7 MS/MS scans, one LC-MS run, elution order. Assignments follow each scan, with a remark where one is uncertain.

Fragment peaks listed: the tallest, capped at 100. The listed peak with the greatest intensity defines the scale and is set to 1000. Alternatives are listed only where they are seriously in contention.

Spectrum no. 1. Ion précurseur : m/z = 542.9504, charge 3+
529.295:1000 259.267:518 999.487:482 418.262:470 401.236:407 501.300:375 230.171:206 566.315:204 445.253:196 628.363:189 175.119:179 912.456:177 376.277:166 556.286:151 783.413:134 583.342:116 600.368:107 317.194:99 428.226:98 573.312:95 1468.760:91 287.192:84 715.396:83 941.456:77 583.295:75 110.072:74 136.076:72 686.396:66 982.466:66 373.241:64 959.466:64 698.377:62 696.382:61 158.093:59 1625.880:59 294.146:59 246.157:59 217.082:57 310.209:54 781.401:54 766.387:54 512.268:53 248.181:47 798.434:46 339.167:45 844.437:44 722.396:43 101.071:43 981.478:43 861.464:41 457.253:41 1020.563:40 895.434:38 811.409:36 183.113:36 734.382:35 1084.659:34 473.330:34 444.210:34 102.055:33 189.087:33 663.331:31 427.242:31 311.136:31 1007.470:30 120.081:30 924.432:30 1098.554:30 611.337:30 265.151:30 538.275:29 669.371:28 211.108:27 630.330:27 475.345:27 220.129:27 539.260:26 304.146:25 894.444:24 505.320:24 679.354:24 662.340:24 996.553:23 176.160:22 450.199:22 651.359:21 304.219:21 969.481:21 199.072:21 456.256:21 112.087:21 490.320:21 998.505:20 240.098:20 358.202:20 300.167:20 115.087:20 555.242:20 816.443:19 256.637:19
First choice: [+229.1629]-GNQVSEN[-17.0265]LQQAAR (prob. 70%); other (prob. 30%)
Annotated peaks: 175.12 y1, 246.16 y2, 317.19 y3, 445.25 y4, 573.31 y5, 686.40 y6, 783.41 y7, 912.46 y8, 999.49 y9, 1098.55 y10, 287.19 b1, 401.24 b2, 529.30 b3, 628.36 b4, 715.40 b5, 844.44 b6, 941.46 b7, 158.09 y1-NH3, 300.17 y3-NH3, 427.24 y4-H2O, 428.23 y4-NH3, 556.29 y5-NH3, 669.37 y6-NH3, 766.39 y7-NH3, 894.44 y8-H2O, 895.43 y8-NH3, 981.48 y9-H2O, 982.47 y9-NH3, 512.27 b3-NH3, 611.34 b4-NH3, 924.43 b7-NH3, 373.24 a2, 501.30 a3, 600.37 a4, 816.44 a6, 183.11 int. N[-17.0265]L-CO, 189.09 int. SE-CO, 199.07 int. SE-H2O, 211.11 int. N[-17.0265]L, 217.08 int. SE, 339.17 int. N[-17.0265]LQ, 444.21 int. QVSE, 101.07 Imm-Q, 102.06 Imm-E, 112.09 Imm-R-NH3, 230.17 tag ion

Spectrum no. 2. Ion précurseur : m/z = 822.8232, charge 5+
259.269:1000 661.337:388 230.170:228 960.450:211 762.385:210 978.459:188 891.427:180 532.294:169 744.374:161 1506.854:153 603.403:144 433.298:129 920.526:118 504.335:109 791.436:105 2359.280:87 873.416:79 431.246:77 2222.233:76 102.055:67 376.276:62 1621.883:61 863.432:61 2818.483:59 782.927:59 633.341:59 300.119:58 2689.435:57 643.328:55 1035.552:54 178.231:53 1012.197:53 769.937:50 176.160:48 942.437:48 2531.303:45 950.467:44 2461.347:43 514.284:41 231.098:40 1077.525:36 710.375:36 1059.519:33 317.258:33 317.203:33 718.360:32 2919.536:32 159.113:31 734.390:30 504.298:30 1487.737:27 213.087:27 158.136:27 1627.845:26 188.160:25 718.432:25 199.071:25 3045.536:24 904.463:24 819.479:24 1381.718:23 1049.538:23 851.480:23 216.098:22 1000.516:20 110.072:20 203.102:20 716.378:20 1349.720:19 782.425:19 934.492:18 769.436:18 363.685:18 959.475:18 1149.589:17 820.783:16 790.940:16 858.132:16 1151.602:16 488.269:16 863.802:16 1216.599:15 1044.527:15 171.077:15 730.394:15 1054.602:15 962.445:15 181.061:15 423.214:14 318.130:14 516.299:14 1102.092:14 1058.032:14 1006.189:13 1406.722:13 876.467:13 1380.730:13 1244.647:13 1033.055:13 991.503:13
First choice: [+229.1629]-SNTETESVNTETQTHNK[+229.1629]EN[+0.9840]K[+229.1629]NDTTDVAGK[+229.1629] (prob. 90%); [+229.1629]-SNTETESVNTETQTHNK[+229.1629]ENK[+229.1629]N[+0.9840]DTTDVAGK[+229.1629] (prob. 5%)
Positional isomers that this scan does not fully resolve.
Elemental formula: C158[13C]16H285N43[15N]4O66
Calculated mass: 4109.0808 Da
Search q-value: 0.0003
Organism: Bacillus subtilis
Annotated peaks for the leading candidate: 376.28 y1, 433.30 y2, 504.34 y3, 603.40 y4, 718.43 y5, 819.48 y6, 920.53 y7, 1035.55 y8, 1149.59 y9, 1506.85 y10, 1621.88 y11, 1054.60 y13(2+), 2222.23 y14, 2359.28 y15, 820.78 y16(3+), 2689.44 y18, 2818.48 y19, 2919.54 y20, 317.20 b1, 431.25 b2, 532.29 b3, 661.34 b4, 762.39 b5, 891.43 b6, 978.46 b7, 1077.53 b8, 514.28 b3-H2O, 643.33 b4-H2O, 744.37 b5-H2O, 873.42 b6-H2O, 960.45 b7-H2O, 1059.52 b8-H2O, 504.30 a3, 633.34 a4, 734.39 a5, 863.43 a6, 950.47 a7, 1049.54 a8, 203.10 int. TT, 213.09 int. TE-H2O, 216.10 int. NT, 231.10 int. TE, 300.12 int. TES-H2O, 318.13 int. TES, 716.38 int. NK[+229.1629]EN[+0.9840], 102.06 Imm-E, 110.07 Imm-H, 230.17 tag ion

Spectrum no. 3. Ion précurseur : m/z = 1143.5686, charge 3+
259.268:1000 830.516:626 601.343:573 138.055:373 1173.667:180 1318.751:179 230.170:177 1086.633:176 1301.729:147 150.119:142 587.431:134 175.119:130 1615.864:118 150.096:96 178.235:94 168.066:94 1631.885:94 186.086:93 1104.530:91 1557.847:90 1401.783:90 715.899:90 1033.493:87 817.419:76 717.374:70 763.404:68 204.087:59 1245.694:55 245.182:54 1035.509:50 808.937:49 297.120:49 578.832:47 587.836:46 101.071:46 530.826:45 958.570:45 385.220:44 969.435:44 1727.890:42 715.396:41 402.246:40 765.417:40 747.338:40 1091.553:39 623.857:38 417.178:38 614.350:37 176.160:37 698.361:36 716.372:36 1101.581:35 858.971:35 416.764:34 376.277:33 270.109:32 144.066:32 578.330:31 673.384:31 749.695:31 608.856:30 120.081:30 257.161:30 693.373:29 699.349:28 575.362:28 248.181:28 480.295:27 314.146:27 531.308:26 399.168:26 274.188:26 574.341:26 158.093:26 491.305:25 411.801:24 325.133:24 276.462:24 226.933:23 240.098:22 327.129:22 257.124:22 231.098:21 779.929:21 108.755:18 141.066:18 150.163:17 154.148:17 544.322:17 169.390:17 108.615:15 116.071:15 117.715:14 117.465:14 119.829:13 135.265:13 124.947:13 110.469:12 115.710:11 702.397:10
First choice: [+229.1629]-K[+229.1629]Q[+0.9840]NQQSAGQQGQFGTEFASETDAQQVR via the M+1 peak (prob. 65%); [+229.1629]-K[+229.1629]QN[+0.9840]QQSAGQQGQ[+0.9840]FGTEFASETDAQQVR (prob. 10%); [+229.1629]-K[+229.1629]QN[+0.9840]QQSAGQQ[+0.9840]GQFGTEFASETDAQQVR (prob. 10%); other (prob. 15%)
Organism: Bacillus subtilis
Annotated peaks for the leading candidate: 175.12 y1, 274.19 y2, 402.25 y3, 601.34 y5, 716.37 y6, 817.42 y7, 1033.49 y9, 1104.53 y10, 587.43 b1, 830.52 b3, 958.57 b4, 1086.63 b5, 1173.67 b6, 1301.73 b8, 715.40 b9(2+), 1557.85 b10, 158.09 y1-NH3, 257.16 y2-NH3, 385.22 y3-NH3, 698.36 y6-H2O, 699.35 y6-NH3, 578.33 b6-H2O(2+), 257.12 int. AGQ, 314.15 int. GQQ, 101.07 Imm-Q, 120.08 Imm-F, 230.17 tag ion, 578.83 b6-H2O(2+) M+1, 715.90 b9(2+) M+1, 717.37 y6 M+1

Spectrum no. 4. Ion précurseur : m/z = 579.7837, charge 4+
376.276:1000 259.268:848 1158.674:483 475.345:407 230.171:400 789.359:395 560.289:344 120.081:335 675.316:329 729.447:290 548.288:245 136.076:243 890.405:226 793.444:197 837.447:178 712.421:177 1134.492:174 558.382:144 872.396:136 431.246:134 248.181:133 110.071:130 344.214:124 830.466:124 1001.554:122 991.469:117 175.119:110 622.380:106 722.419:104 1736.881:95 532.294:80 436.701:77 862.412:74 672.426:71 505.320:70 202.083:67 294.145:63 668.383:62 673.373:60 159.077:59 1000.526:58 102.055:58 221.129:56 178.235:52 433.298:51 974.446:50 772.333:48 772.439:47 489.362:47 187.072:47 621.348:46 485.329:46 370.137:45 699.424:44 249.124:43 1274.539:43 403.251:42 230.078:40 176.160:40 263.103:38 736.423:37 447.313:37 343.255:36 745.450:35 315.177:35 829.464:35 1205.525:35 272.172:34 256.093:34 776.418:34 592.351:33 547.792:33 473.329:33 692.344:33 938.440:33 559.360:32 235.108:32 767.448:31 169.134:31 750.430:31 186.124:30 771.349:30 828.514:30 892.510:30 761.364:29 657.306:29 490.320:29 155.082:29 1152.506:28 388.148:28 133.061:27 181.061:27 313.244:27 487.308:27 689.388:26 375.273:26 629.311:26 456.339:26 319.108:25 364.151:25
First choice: [+229.1629]-NSEN[+0.9840]NTFDASNVGNM[+15.9949]VK[+229.1629] (prob. 95%)
Elemental formula: C90[13C]8H156N24[15N]2O36S
Calculated mass: 2315.1105 Da
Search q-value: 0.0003
Organism: Bacillus subtilis
Annotated peaks: 376.28 y1, 475.35 y2, 622.38 y3, 736.42 y4, 793.44 y5, 892.51 y6, 344.21 b1, 431.25 b2, 560.29 b3, 675.32 b4, 789.36 b5, 890.41 b6, 1152.51 b8, 558.38 y3-CH4SO, 672.43 y4-CH4SO, 729.45 y5-CH4SO, 776.42 y5-NH3, 828.51 y6-CH4SO, 657.31 b4-H2O, 771.35 b5-H2O, 772.33 b5-NH3, 872.40 b6-H2O, 1134.49 b8-H2O, 1205.53 b9-H2O, 403.25 a2, 532.29 a3, 761.36 a5, 862.41 a6, 159.08 int. AS, 187.07 int. DA, 202.08 int. SN, 221.13 int. TF-CO, 230.08 int. N[+0.9840]N, 235.11 int. FD-CO, 249.12 int. TF, 263.10 int. FD, 319.11 int. GNM[+15.9949], 364.15 int. TFD, 388.15 int. DASN, 102.06 Imm-E, 120.08 Imm-F, 230.17 tag ion

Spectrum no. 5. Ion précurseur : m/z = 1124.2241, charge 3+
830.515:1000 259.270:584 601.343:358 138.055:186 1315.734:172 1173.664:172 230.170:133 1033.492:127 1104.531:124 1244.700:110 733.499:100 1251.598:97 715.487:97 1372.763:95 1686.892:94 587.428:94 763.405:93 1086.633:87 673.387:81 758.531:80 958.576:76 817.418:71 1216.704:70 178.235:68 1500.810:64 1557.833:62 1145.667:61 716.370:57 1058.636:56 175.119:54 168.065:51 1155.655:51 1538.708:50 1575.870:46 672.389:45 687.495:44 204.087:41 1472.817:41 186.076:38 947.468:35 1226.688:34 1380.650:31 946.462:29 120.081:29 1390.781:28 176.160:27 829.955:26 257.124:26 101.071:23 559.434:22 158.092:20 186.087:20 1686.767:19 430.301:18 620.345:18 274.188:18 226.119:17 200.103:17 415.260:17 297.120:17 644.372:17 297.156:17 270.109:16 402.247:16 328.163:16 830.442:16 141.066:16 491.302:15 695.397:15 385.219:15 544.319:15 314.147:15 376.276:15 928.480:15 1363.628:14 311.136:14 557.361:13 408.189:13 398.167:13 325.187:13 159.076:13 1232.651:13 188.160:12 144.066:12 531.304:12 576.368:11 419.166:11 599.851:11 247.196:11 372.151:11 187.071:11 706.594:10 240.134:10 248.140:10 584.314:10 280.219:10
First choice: [+229.1629]-K[+229.1629]QN[+0.9840]QQSAAGQGQFGTEFASETN[+0.9840]AQQVR (prob. 95%)
Elemental formula: C136[13C]8H226N40[15N]2O51
Calculated mass: 3369.6591 Da
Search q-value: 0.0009
Organism: Bacillus subtilis
Annotated peaks: 175.12 y1, 274.19 y2, 402.25 y3, 601.34 y5, 716.37 y6, 817.42 y7, 946.46 y8, 1033.49 y9, 1104.53 y10, 1251.60 y11, 1380.65 y12, 1538.71 y14, 587.43 b1, 715.49 b2, 830.52 b3, 958.58 b4, 1086.63 b5, 1173.66 b6, 1244.70 b7, 1315.73 b8, 1372.76 b9, 1500.81 b10, 1557.83 b11, 158.09 y1-NH3, 385.22 y3-NH3, 584.31 y5-NH3, 1363.63 y12-NH3, 1155.66 b6-H2O, 1226.69 b7-H2O, 559.43 a1, 687.50 a2, 1058.64 a5, 1145.67 a6, 1216.70 a7, 1472.82 a10, 141.07 int. SA-H2O, 159.08 int. SA, 186.09 int. GQ, 187.07 int. N[+0.9840]A, 200.10 int. AQ, 257.12 int. QQ, 314.15 int. QGQ, 328.16 int. AQQ, 372.15 int. QN[+0.9840]Q, 101.07 Imm-Q, 120.08 Imm-F, 230.17 tag ion

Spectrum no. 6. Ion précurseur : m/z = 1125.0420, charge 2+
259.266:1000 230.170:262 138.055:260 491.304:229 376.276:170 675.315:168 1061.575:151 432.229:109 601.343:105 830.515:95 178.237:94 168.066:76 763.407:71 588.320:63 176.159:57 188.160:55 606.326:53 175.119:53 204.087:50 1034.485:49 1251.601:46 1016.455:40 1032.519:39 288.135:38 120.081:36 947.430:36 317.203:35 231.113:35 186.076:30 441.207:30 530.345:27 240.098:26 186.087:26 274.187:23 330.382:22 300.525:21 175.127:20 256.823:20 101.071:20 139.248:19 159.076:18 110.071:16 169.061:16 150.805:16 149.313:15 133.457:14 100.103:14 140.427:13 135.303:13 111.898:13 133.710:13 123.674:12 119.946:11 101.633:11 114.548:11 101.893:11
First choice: [+229.1629]-SDQDTGNSFYQGLN[+0.9840]DK[+229.1629] via the M+1 peak (prob. 70%); other (prob. 30%)
Annotated peaks: 376.28 y1, 491.30 y2, 606.33 y3, 317.20 b1, 432.23 b2, 675.32 b4, 947.43 b7, 588.32 y3-H2O, 1016.46 b8-H2O, 101.07 Imm-Q, 120.08 Imm-F, 230.17 tag ion

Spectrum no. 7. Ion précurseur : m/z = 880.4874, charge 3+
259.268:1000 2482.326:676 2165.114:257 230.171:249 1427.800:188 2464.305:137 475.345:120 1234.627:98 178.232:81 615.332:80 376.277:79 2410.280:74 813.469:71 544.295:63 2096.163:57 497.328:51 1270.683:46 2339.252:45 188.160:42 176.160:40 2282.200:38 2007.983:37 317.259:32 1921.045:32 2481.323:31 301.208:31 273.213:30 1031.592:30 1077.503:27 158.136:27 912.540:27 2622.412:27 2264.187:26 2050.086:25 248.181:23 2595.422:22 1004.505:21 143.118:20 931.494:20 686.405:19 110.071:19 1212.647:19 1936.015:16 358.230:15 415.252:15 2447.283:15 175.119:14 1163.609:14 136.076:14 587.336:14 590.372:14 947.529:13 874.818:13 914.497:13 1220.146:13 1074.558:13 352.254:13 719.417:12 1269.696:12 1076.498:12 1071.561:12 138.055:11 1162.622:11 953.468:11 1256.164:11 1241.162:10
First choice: [+229.1629]-AGGEAVVVQGDVTK[+229.1629]EEDVK[+229.1629], carrying a sodium ion in place of a proton (+21.982 Da) at an undetermined site (prob. 90%)
Organism: Bacillus subtilis
Annotated peaks: 376.28 y1, 475.35 y2, 590.37 y3, 719.42 y4, 2096.16 y15, 2339.25 y18, 301.21 b1, 358.23 b2, 415.25 b3, 544.30 b4, 615.33 b5, 813.47 b7, 912.54 b8, 1212.65 b11, 1921.05 b15, 2050.09 b16, 2165.11 b17, 2264.19 b18, 273.21 a1, 587.34 a5, 874.82 precursor-NH3(3+), 230.17 tag ion

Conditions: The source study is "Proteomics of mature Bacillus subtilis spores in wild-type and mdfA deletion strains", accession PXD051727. Sampled organism(s): Bacillus subtilis PY79. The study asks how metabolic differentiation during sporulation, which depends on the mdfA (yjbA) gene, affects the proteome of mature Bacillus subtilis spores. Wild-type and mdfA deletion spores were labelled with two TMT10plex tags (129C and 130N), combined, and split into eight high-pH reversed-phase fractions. The sample: strain: PY79; material: mature spores; extract: high pH reversed-phase peptide fraction; fraction: 2. Protease: trypsin. Instrument of acquisition: Orbitrap Fusion.